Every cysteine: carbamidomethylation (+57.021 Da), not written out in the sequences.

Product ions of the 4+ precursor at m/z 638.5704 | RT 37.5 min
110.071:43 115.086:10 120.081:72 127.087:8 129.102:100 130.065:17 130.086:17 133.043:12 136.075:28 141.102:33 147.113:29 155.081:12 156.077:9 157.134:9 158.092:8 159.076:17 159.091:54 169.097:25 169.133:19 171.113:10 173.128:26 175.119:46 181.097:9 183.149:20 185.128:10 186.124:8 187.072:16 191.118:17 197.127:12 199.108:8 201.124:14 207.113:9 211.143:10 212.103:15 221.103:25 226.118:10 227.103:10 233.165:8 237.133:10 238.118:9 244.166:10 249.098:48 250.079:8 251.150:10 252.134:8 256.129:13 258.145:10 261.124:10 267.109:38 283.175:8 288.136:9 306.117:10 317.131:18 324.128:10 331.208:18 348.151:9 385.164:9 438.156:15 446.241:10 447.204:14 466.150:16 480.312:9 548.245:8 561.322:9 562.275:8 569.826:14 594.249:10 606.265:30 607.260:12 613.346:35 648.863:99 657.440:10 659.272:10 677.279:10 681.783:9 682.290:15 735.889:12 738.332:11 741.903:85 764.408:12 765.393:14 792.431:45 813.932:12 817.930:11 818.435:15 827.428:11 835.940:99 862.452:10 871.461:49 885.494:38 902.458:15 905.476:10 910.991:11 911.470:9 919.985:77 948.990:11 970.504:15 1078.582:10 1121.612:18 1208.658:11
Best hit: EHGCKTPASTWASPRPLLNWSR (confidence 0.99)
Mods: only the fixed ones
Formula: C112H171N35O32S
Precursor error: -1.0 ppm
Stretches of unproven order: E1-H2, C4-K5, P14-R15, P16-L18, N19-S21
Annotation: 110.071 [imm. H], 133.043 [imm. C(cam)], 141.102 [internal PA-CO], 158.092 [y(1)-NH3], 159.076 [internal AS], 159.091 [imm. W], 169.097 [internal PA], 171.113 [internal TP-CO], 175.119 [y(1)], 181.097 [internal TP-H2O], 183.149 [internal PL-CO], 199.108 [internal TP], 211.143 [internal PL], 238.118 [internal PAS-H2O], 249.098 [b(2)-H2O], 256.129 [internal PAS], 267.109 [b(2)], 288.136 [internal TW], 306.117 [b(3)-H2O], 324.128 [b(3)], 348.151 [b(6)-H2O 2+], 447.204 [internal GCKT], 466.150 [b(4)-H2O], 561.322 [y(9)-NH3 2+], 562.275 [y(4)], 569.826 [y(9) 2+], 594.249 [b(5)-H2O], 613.346 [y(10) 2+], 648.863 [y(11) 2+], 741.903 [y(12) 2+], 792.431 [y(13) 2+], 827.428 [y(14)-NH3 2+], 835.940 [y(14) 2+], 862.452 [y(15)-H2O 2+], 871.461 [y(15) 2+], 885.494 [y(7)], 910.991 [y(16)-H2O 2+], 911.470 [y(16)-NH3 2+], 919.985 [y(16) 2+], 970.504 [y(17) 2+], 1121.612 [y(9)-NH3], 1208.658 [y(10)-NH3]

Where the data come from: Recorded for this sample: run type: standard. How were the ions fragmented? By HCD. Material: synthetic peptides.